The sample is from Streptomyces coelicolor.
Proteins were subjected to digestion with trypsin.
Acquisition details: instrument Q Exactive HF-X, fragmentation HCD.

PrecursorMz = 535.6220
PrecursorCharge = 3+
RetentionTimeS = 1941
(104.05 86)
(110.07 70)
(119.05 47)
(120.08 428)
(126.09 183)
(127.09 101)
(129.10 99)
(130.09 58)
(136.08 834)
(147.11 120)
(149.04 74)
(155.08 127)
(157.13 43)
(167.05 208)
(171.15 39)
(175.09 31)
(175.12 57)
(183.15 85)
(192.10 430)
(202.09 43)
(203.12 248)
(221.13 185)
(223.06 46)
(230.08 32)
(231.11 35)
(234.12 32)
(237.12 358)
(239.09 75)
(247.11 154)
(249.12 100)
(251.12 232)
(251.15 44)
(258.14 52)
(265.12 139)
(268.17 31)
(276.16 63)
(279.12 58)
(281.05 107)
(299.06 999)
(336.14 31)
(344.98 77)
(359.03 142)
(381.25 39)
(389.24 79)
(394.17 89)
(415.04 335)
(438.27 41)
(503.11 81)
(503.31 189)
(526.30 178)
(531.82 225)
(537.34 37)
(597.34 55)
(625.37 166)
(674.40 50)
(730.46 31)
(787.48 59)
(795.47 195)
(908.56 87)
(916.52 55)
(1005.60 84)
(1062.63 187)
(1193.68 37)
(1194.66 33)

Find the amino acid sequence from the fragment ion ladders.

With a charge of 3+, the precursor at m/z 535.6220 amounts to 1603.844 Da as a neutral molecule.

y series, reading in from the C-terminus, initial value water plus a proton (19.018):
y1 147.11: +128.09 = K
y2 276.16: +129.05 = E
y3 389.24: +113.08 = L/I
y4 526.30: +137.06 = H
y5 625.37: +99.07 = V
y? 795.47: +170.10 = tentatively A + V, or G + L/I, order unknown
y? 908.56: +113.09 = L/I
y? 1005.60: +97.04 = P
y? 1062.63: +57.03 = G
The gap from the last y ion to the whole peptide (MH+) is 542.22, which corresponds to a stretch of undetermined residues

Combined: <542.22>GPL<170.10>VHLEK. These steps give only the mass of each gap. I and L are not distinguished.

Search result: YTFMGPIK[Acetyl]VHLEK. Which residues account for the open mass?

- YTFM: calculated 542.220, observed 542.22
- K[Acetyl]: calculated 170.106, observed 170.10
The peptide's calculated mass is 1603.843 Da.

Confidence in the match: confident, 99%
What each peak is:
136.08: imm Y
120.08: imm F
237.12: a2
251.12: internal FM-CO
531.82: y9++
795.47: y6
503.31: y8++
1062.63: y9
221.13: internal TF-CO
126.09: imm K(ac)-NH3
526.30: y4
625.37: y5
247.11: b2-H2O
265.12: b2
155.08: internal GP
147.11: y1
127.09: internal GP-CO
249.12: internal TF
129.10: y1-H2O
394.17: b3-H2O
908.56: y7
104.05: imm M
1005.60: y8
389.24: y3
110.07: imm H
276.16: y2
130.09: y1-NH3
279.12: internal FM
597.34: y10++
258.14: y2-H2O
251.15: internal HL
438.27: internal GPIK[Acetyl]
381.25: internal PIK[Acetyl]
231.11: internal TF-H2O
268.17: internal GPI
730.46: internal PIK[Acetyl]VHL
336.14: internal FMG